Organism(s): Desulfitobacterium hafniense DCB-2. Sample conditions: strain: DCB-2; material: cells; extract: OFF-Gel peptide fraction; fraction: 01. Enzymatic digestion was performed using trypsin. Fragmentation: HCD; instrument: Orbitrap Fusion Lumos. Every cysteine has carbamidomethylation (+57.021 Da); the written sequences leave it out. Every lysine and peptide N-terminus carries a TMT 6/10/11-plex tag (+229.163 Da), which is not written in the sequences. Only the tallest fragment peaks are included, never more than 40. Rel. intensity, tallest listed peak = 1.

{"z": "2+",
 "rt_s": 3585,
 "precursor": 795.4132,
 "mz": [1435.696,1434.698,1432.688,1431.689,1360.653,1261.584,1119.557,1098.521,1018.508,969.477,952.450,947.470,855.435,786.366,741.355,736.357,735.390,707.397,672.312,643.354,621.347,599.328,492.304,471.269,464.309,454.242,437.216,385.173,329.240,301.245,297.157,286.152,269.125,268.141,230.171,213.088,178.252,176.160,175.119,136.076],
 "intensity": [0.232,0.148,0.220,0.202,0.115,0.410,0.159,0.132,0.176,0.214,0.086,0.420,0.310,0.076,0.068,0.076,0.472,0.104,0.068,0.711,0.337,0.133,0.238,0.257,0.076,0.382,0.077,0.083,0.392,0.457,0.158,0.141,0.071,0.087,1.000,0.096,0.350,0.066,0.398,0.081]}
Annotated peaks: 175.119 y1; 471.269 y4; 643.354 y6; 855.435 y8; 969.477 y9; 1098.521 y10; 1261.584 y11; 329.240 b1; 492.304 b2; 621.347 b3; 735.390 b4; 947.470 b6; 1018.508 b7; 1119.557 b8; 286.152 y2-NH3; 454.242 y4-NH3; 741.355 y7-NH3; 952.450 y9-NH3; 301.245 a1; 464.309 a2; 707.397 a4; 213.088 int PD; 297.157 int PAQ; 385.173 int PDAT; 136.076 Imm-Y; 230.171 intact tag
Match: VYENPDATPAQR (very high)
Elemental formula: C66[13C]4H109N18[15N]O23
Precursor mass error: +4.4 ppm
Bonds covered: 8 of 11
Protein match: Oligoendopeptidase, M3 family (Dhaf_2943, B8FYP3)
Protein positions: 434-445
Species: Desulfitobacterium hafniense
Observed mass: 1588.812 Da
Order taken from the database: P5-D6, P9-Q11